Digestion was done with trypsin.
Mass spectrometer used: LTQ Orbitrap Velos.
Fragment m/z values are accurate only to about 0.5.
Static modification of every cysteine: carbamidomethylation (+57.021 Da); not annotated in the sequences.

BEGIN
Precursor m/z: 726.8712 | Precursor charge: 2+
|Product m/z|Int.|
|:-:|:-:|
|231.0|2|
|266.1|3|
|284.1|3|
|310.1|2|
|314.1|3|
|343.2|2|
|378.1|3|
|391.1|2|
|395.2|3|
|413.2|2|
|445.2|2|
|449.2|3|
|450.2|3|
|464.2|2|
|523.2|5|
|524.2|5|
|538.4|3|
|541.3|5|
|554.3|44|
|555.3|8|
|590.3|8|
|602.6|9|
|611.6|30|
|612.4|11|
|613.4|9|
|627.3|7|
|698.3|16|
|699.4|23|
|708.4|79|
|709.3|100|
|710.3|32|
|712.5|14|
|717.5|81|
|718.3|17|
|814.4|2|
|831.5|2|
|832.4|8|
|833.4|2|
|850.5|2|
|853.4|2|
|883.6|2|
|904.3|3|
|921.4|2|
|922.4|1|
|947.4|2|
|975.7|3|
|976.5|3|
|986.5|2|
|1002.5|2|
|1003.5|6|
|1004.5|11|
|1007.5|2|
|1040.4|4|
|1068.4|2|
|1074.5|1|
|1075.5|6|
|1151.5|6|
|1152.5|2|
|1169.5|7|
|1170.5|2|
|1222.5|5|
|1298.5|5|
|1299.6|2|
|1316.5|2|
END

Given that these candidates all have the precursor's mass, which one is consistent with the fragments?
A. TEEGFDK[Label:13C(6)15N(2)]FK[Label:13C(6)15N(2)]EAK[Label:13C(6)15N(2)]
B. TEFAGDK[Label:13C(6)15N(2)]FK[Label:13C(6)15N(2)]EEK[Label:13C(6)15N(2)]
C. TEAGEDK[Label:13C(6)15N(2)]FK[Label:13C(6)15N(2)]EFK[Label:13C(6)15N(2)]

Answer: B
Matched b and y ions by option: 5 for A, 16 for B and 6 for C.

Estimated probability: 90%
Annotated peaks:
231.0,b2
266.1,y2-H2O
284.1,y2
378.1,b3
395.2,y3-H2O
413.2,y3
449.2,b4
538.4,y9^2
611.6,y10^2
717.5,prec-H2O^2
814.4,y6-H2O
832.4,y6
833.4,y6 isotope
904.3,b8
947.4,y7
986.5,y8-H2O
1004.5,y8
1040.4,b9
1075.5,y9
1151.5,b10-H2O
1169.5,b10
1170.5,b10 isotope
1222.5,y10
1298.5,b11
1299.6,b11 isotope